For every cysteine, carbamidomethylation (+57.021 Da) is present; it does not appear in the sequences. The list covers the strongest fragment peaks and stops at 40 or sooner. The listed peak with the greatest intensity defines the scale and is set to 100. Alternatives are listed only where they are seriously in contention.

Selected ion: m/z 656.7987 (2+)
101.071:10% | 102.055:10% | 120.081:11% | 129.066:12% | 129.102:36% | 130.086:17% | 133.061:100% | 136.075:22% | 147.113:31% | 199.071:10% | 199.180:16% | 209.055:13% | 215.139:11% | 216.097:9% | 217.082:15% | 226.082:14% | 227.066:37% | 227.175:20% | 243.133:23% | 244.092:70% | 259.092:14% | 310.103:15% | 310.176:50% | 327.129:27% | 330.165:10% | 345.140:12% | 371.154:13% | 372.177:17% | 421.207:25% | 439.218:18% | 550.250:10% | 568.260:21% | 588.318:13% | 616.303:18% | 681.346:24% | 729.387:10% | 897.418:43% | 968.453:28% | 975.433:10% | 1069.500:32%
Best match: DQTASELEEYK (prob. 99%)
Chemical formula: C55H85N13O24
Monoisotopic mass: 1311.5830 Da
Backbone bonds with an ion: 8 of 10
Observed mass: 1311.583 Da
Order taken from the database: D1-Q2, S5-E6
Peak identities:
* 244.092 = b2
* 310.176 = y2
* 897.418 = y7
* 227.066 = b2-NH3
* 129.102 = y1-H2O
* 1069.500 = y9
* 147.113 = y1
* 968.453 = y8
* 327.129 = b3-H2O
* 421.207 = y3-H2O
* 681.346 = y5
* 243.133 = int(EL)
* 136.075 = immonium Y
* 568.260 = y4
* 439.218 = y3
* 130.086 = y1-NH3
* 372.177 = int(ELE)
* 217.082 = int(SE)
* 259.092 = int(EE)
* 226.082 = b2-H2O
* 345.140 = b3
* 215.139 = int(EL-CO)
* 550.250 = y4-H2O
* 101.071 = immonium Q
* 330.165 = int(SEL)
* 102.055 = immonium E
* 199.071 = int(SE-H2O)
* 216.097 = a2

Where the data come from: Origin (species): Schistosoma mansoni. Sample details: material: male posterior third (back end); time: adult, 45 days after mouse infection; sex: male. Digest: trypsin.